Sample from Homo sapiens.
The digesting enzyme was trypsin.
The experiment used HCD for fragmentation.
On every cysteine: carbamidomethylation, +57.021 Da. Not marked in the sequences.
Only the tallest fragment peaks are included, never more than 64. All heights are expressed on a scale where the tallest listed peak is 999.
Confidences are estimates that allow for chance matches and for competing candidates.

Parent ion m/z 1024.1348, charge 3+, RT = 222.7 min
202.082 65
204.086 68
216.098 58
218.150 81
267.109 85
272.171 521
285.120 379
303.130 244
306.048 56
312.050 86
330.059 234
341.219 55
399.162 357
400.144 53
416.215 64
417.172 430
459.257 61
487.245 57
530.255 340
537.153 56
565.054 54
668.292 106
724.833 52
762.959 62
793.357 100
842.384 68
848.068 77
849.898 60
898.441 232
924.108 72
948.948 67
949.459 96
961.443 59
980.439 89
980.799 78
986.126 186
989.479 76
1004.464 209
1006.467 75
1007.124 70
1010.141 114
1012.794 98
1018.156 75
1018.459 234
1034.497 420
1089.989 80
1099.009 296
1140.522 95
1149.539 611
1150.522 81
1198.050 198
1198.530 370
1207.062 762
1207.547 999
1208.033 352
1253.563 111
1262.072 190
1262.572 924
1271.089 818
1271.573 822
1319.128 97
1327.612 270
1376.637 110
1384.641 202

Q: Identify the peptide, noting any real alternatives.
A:
1. [+43.0058]-ASTNIQDTEGNTPLHLACDEERVEEAK (prob. 0.99)

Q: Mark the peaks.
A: b2 at 202.082, TN internal at 216.098, y2 at 218.150, b3-H2O at 285.120, b3 at 303.130, b4-H2O at 399.162, b4-NH3 at 400.144, STNI internal at 416.215, b4 at 417.172, b5 at 530.255, y11^2+ at 668.292, y12^2+ at 724.833, y13^2+ at 793.357, y14^2+ at 849.898, y15^2+ at 898.441, y16^2+ at 948.948, y26^3+ at 986.126, y8 at 989.479, p-NH3^3+ at 1018.459, y18^2+ at 1034.497, y19-H2O^2+ at 1089.989, y19^2+ at 1099.009, y20-H2O^2+ at 1140.522, y20^2+ at 1149.539, y21-H2O^2+ at 1198.050, y21-NH3^2+ at 1198.530, y21^2+ at 1207.062, y22-H2O^2+ at 1262.072, y22-NH3^2+ at 1262.572, y22^2+ at 1271.089, y23-NH3^2+ at 1319.128, y23^2+ at 1327.612, y24^2+ at 1384.641